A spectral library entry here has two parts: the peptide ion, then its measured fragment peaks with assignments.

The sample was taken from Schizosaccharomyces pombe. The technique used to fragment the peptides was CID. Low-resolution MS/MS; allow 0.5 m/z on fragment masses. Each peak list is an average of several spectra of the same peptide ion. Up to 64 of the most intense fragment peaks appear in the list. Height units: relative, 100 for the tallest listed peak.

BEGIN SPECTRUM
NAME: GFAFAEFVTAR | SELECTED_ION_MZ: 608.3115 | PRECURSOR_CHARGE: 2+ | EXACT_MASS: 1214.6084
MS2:
246.20, int 23 y2
276.20, int 17 b3
347.20, int 85 y3
378.30, int 10
395.20, int 15 a4
423.10, int 15 b4
446.30, int 42 y4
449.20, int 11
466.50, int 20
494.20, int 34 b5
506.30, int 19 y9(2+)
508.00, int 16
529.70, int 20
534.50, int 12
539.80, int 11
547.50, int 10
550.60, int 10
555.80, int 10
560.40, int 10
566.50, int 10
568.00, int 10
572.60, int 18
573.30, int 17
575.10, int 9
576.60, int 11
581.80, int 31
582.40, int 18
583.60, int 10
585.40, int 15
586.00, int 21
587.10, int 26
588.10, int 14
590.10, int 47
591.30, int 43
593.40, int 74 y5
594.40, int 18 y5 iso1
596.10, int 31
596.90, int 19
599.20, int 94 precursor-H2O(2+)
599.90, int 20
623.40, int 20 b6
643.40, int 10
704.40, int 11 y6-H2O
705.30, int 10
709.80, int 16
715.00, int 10
722.50, int 80 y6
723.40, int 17 y6 iso1
752.40, int 13 b7-H2O
762.80, int 10
770.30, int 31 b7
776.10, int 11
793.50, int 100 y7
794.40, int 23 y7 iso1
843.50, int 22
851.40, int 14 b8-H2O
869.30, int 81 b8
870.40, int 19 b8 iso1
940.50, int 58 y8
941.60, int 14 y8 iso1
970.40, int 48 b9
971.50, int 17 b9 iso1
1011.50, int 28 y9
1041.40, int 13 b10
END SPECTRUM
Posterior probability: 99%

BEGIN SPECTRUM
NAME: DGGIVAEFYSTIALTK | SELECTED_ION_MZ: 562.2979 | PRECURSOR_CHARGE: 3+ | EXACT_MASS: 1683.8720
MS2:
230.10, int 17 b3
315.30, int 24
325.20, int 6 b4-H2O
343.20, int 48 b4
361.20, int 18 y3
424.30, int 10
432.40, int 23 y4
442.30, int 17 b5
443.60, int 10
448.50, int 10
463.50, int 7
482.70, int 7
494.70, int 6
495.40, int 6
500.20, int 6
513.70, int 9
517.20, int 8
518.80, int 11
520.70, int 10
522.30, int 17 y9(2+)
523.40, int 8
526.20, int 21
527.10, int 12
532.30, int 9
535.20, int 17
537.20, int 12
577.80, int 8
586.90, int 10 y10(2+)
595.80, int 6
604.20, int 25
606.20, int 6
610.50, int 9
613.30, int 14
617.80, int 7
618.40, int 8 b12-H2O(2+)
622.40, int 34 y11(2+)
623.30, int 7
624.50, int 6
627.40, int 7 b12(2+)
642.30, int 17 b7
646.50, int 19 y6
652.60, int 7
653.80, int 39 b13-H2O(2+)
654.40, int 35
656.10, int 6
659.30, int 7
662.90, int 69 b13(2+)
671.90, int 100 y12(2+)
673.00, int 22
679.20, int 7
697.50, int 10
699.50, int 16
700.70, int 10
710.40, int 7 b14-H2O(2+)
719.40, int 8 b14(2+) or y13-H2O(2+)
720.80, int 8
728.10, int 15
733.40, int 19 y7
757.30, int 15
760.40, int 11
770.10, int 11 b15(2+)
789.40, int 16 b8
896.50, int 9 y8
952.40, int 6 b9
END SPECTRUM
Posterior probability: 99%

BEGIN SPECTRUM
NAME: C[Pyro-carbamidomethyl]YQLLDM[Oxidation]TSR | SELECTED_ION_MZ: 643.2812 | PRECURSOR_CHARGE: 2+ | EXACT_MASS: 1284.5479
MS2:
262.20, int 4 y2
279.10, int 2 a2
307.00, int 3 b2
363.20, int 7 y3
435.10, int 18 b3
481.30, int 2
490.40, int 2
510.20, int 7 y4
520.10, int 4 a4
548.20, int 40 b4
560.70, int 2
570.30, int 3
580.60, int 5
582.80, int 2
588.00, int 3
589.00, int 4
593.90, int 2
595.00, int 2
602.40, int 3
607.50, int 15
608.40, int 3
609.60, int 17
611.50, int 6
612.30, int 3
614.60, int 2
615.30, int 2
616.10, int 5
616.70, int 8
618.20, int 3
621.00, int 7
621.60, int 6
622.30, int 2
623.50, int 3
625.30, int 100 y5
626.50, int 5
627.40, int 4
628.10, int 6
629.20, int 3
630.50, int 4
631.30, int 4
632.40, int 3
634.20, int 46 precursor-H2O(2+)
634.90, int 3
661.20, int 36 b5
720.30, int 3 y6-H2O
738.40, int 25 y6
754.00, int 2
776.30, int 4 b6
777.70, int 2
780.50, int 3
785.70, int 2
807.80, int 3
812.30, int 2
824.30, int 4
833.20, int 3
851.40, int 11 y7
854.60, int 2
857.00, int 2
857.80, int 3
865.70, int 5
923.20, int 6
1024.30, int 10 b8
1093.30, int 5
1111.30, int 4
END SPECTRUM
Posterior probability: 99%

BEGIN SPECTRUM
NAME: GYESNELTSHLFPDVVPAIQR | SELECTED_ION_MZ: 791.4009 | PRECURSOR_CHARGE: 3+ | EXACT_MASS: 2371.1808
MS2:
497.90, int 62 y9(2+)
499.20, int 9
571.60, int 9 y10(2+)
584.40, int 81 y5
585.40, int 13 y5 iso1
672.10, int 12
676.00, int 26
680.90, int 18 b12-H2O(2+)
681.50, int 10
683.40, int 23 y6
684.40, int 9 y6 iso1
688.60, int 8
690.00, int 51 b12(2+)
690.50, int 16
703.50, int 15
725.80, int 8
729.80, int 12
730.70, int 8
735.40, int 20
738.10, int 10
739.90, int 8 y13(2+)
740.60, int 8
741.50, int 32
747.60, int 27
751.40, int 13
753.20, int 12
755.50, int 11
756.50, int 13
759.50, int 13
760.70, int 9
761.40, int 11
764.70, int 16
823.80, int 9
845.30, int 27 b15(2+)
846.10, int 14
847.20, int 10
885.90, int 14 b16-H2O(2+)
886.70, int 13
895.20, int 62 b16(2+)
896.10, int 11
897.30, int 16
905.10, int 9
911.30, int 9
912.10, int 9
954.00, int 10
994.50, int 100 y9
995.60, int 38 y9 iso1
1002.50, int 9
1011.80, int 17
1012.90, int 16
1013.60, int 9
1046.20, int 13
1054.60, int 18
1055.70, int 16
1063.50, int 31
1064.40, int 9
1076.90, int 10
1120.20, int 23
1121.10, int 23
1158.50, int 9
1231.40, int 9
1378.60, int 56 b12
1379.50, int 27 b12 iso1
1380.60, int 9
END SPECTRUM
Posterior probability: 99%

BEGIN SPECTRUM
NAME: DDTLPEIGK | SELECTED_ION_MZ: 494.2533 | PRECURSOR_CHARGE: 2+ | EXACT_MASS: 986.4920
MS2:
185.10, int 2
204.10, int 3 y2
231.10, int 5 b2
314.10, int 3 b3-H2O
317.30, int 3 y3
332.10, int 7 b3
370.40, int 7
379.20, int 2
381.30, int 2
387.60, int 2
399.20, int 6
401.30, int 2
409.30, int 3
410.90, int 2
417.30, int 2
427.20, int 19 b4-H2O
428.30, int 2
435.80, int 2
437.70, int 2
445.10, int 15 b4
446.40, int 5
448.20, int 2
449.60, int 2
457.00, int 2
458.20, int 4
459.00, int 7
460.70, int 2
462.90, int 3
464.00, int 2
465.60, int 2
466.30, int 2
467.40, int 5
472.30, int 4
473.20, int 3
475.70, int 13
477.00, int 3
478.20, int 3
479.10, int 2
480.40, int 3
482.20, int 4
483.50, int 3
485.20, int 100 precursor-H2O(2+)
487.90, int 6
543.30, int 71 y5
544.40, int 8 y5 iso1
575.50, int 2
582.90, int 5
587.30, int 2
596.30, int 2
602.50, int 2
611.30, int 3
612.00, int 2
616.40, int 2
618.60, int 2
619.40, int 3
626.10, int 2
630.30, int 2
639.40, int 3 y6-NH3
656.40, int 15 y6
688.40, int 3
757.50, int 18 y7
758.60, int 3 y7 iso1
766.50, int 2
784.50, int 5 b7
END SPECTRUM
Posterior probability: 99%